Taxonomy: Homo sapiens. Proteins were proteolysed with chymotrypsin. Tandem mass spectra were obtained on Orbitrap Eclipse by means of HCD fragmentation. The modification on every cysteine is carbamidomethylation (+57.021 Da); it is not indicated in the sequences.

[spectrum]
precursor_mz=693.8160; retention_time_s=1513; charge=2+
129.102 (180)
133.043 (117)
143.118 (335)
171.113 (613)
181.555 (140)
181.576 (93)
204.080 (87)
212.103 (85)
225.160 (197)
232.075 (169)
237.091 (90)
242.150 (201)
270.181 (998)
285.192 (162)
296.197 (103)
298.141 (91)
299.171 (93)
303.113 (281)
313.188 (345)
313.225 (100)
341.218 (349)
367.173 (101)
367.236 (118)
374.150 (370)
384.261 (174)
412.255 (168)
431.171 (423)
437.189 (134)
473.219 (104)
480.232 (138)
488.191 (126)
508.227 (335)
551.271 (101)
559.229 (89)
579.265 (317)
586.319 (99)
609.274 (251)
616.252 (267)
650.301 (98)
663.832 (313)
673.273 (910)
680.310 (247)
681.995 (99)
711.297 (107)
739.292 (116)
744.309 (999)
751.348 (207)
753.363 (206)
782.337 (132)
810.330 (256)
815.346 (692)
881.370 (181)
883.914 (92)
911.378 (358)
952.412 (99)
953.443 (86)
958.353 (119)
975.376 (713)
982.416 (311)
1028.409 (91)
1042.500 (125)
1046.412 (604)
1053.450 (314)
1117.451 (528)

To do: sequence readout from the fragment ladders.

Precursor m/z 693.8160, charge 2+, neutral mass 1385.617 Da.

y series, C-terminal residue first, counted from water plus a proton (19.018):
y2 237.091: +218.073 = a gap (could be A + M(+15.99), or M + S, in either order)
y3 374.150: +137.059 = H
y4 431.171: +57.021 = G
y5 559.229: +128.058 = Q
y6 616.252: +57.023 = G
y7 673.273: +57.021 = G
y8 744.309: +71.036 = A
y9 815.346: +71.037 = A
y10 975.376: +160.030 = C(+57.02)
y11 1046.412: +71.036 = A
y12 1117.451: +71.039 = A
Final y -> MH+: 269.17 = a gap (could be L/I + R, in either order)

Take a proton (1.007) as the start and read the b series from the N-terminus:
b2 171.113: +170.106 = a gap (could be A + V, or G + L/I, in either order)
b3 270.181: +99.068 = V
b4 341.218: +71.037 = A
b5 412.255: +71.037 = A

Partial sequence: {170.106}VAACAAGGQGH{218.073}.

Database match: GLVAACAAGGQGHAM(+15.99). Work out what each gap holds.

170.106 Da is GL, whose residues add up to 170.106.
218.073 Da is AM(+15.99), whose residues add up to 218.073.
Calculated mass 1385.618 Da; observed 1385.617 Da.

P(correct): 0.99
Explained peaks:
y(8): 744.31
b(3): 270.18
y(7): 673.27
y(10): 975.38
y(9): 815.35
b(2): 171.11
y(11): 1046.41
y(12): 1117.45
y(4): 431.17
y(3): 374.15
y(10)-CH4SO: 911.38
b(4): 341.22
a(2): 143.12
y(12)-CH4SO: 1053.45
y(11)-CH4SO: 982.42
internal-AAC: 303.11
y(6): 616.25
y(7)-CH4SO: 609.27
y(8)-CH4SO: 680.31
y(9)-CH4SO: 751.35
internal-VAA: 242.15
a(5): 384.26
internal-AC: 232.08
b(5): 412.26
y(10)++: 488.19
y(10)-NH3: 958.35
imm C(cam): 133.04
y(4)-CH4SO: 367.17
a(4): 313.23
y(2): 237.09
y(5): 559.23
internal-AC-CO: 204.08